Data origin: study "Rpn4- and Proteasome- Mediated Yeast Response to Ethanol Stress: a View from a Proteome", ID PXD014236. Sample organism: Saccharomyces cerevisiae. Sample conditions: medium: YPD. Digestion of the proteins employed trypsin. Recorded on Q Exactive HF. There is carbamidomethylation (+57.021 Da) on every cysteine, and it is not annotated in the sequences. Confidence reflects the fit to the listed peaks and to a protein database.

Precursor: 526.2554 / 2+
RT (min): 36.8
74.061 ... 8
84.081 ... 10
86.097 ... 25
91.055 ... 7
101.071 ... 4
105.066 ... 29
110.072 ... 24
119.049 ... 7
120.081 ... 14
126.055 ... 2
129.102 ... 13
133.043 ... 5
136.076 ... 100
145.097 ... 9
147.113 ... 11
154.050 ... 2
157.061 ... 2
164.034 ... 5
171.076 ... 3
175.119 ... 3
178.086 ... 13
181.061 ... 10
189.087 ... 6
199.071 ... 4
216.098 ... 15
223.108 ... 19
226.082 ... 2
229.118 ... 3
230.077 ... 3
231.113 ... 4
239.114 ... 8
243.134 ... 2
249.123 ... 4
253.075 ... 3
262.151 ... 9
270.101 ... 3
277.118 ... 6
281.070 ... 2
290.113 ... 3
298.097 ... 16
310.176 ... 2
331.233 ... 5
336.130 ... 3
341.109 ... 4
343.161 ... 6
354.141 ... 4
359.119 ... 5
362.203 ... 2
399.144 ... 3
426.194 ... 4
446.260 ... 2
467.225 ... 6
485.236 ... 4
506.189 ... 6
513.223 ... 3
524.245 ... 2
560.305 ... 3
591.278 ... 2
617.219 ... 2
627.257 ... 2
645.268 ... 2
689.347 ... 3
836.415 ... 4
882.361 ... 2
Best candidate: SQFENDLAK (firm)
Mods: none
Elemental formula: C45H70N12O17
Monoisotopic mass: 1050.4982 Da
Cleavages seen: 6 of 8
Source protein: Phosphoribosylglycinamide formyltransferase (ADE8, P04161)
Protein positions: 81-89
Observed mass: 1050.496 Da
Order taken from the database: S1-Q2, L7-A8
Matched peaks: 84.081 [K-NH3 immonium]; 86.097 [L/I immonium]; 101.071 [Q immonium]; 120.081 [F immonium]; 129.102 [y1-H2O]; 147.113 [y1]; 199.071 [b2-NH3]; 216.098 [b2]; 331.233 [y3]; 446.260 [y4]; 560.305 [y5]; 689.347 [y6]; 836.415 [y7]